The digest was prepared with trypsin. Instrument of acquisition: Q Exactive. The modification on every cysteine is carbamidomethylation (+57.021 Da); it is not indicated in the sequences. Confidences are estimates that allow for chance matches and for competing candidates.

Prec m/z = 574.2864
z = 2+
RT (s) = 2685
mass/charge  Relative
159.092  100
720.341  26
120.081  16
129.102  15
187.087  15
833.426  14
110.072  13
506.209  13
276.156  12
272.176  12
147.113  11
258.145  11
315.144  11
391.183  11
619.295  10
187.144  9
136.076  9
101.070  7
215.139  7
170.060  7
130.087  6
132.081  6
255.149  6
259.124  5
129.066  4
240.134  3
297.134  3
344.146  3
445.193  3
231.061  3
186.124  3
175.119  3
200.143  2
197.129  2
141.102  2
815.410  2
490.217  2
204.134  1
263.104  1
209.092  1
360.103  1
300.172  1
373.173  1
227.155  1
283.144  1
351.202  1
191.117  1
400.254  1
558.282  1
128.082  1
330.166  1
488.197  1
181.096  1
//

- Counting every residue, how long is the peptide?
  Its length is 10 residues.

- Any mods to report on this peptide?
  Modifications to report: none.

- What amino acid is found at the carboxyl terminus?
  Residue: lysine (K).

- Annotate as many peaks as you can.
  101.070	a2
129.066	b2
129.102	y1-H2O
130.087	y1-NH3
147.113	y1
159.092	imm W
187.144	internal-LT-CO
197.129	internal-LT-H2O
215.139	internal-LT
231.061	internal-DD
258.145	y2-H2O
272.176	internal-WL-CO
276.156	y2
297.134	b3-H2O
300.172	internal-WL
315.144	b3
330.166	internal-TID
344.146	internal-IDD
360.103	internal-DDE
373.173	y3-H2O
391.183	y3
445.193	internal-TIDD
488.197	y4-H2O
506.209	y4
619.295	y5
720.341	y6
815.410	y7-H2O
833.426	y7

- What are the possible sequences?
  GAWLTIDDEK
ID confidence: firm, 99%

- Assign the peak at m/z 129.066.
  The ion b2 gives the peak at m/z 129.066; it corresponds to the first 2 residues (GA), charge 1+.